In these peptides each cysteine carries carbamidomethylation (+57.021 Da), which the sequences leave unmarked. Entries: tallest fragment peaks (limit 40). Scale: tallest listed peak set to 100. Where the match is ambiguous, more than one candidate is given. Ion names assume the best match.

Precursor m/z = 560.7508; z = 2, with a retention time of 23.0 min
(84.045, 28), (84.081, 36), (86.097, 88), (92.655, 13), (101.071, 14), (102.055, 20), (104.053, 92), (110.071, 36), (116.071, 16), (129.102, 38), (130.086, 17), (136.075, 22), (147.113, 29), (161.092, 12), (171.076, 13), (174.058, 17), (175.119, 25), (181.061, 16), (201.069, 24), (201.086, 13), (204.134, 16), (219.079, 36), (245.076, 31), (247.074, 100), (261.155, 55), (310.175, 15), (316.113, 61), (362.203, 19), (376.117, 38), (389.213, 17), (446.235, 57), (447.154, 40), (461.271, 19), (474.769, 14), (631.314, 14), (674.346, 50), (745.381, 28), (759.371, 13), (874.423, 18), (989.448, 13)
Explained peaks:
* 147.11 = y(1)
* 204.13 = y(2)
* 261.16 = y(3)
* 989.45 = y(11)
* 219.08 = b(2)
* 129.10 = y(1)-H2O
* 130.09 = y(1)-NH3
* 201.07 = b(2)-H2O
* 84.05 = imm. E-H2O
* 84.08 = imm. K-NH3
* 102.06 = imm. E
* 104.05 = imm. M
Call: MSPVESGGDGGK
Estimated confidence: probable
Modifications: none | Elemental formula: C44H73N13O19S | Theoretical neutral mass: 1119.4866 Da | Error: +0.4 ppm | Intensity explained: 33% | Protein match: BBSome complex member BBS1 (BBS1, A0A671X216) | Organism: Sparus aurata

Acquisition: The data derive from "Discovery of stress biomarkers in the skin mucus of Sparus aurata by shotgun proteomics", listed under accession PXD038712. The biological source of the sample is Sparus aurata. Conditions of this sample: material: skin mucus; treatment: hypoxia. Cleaved with trypsin. The data come from Q Exactive.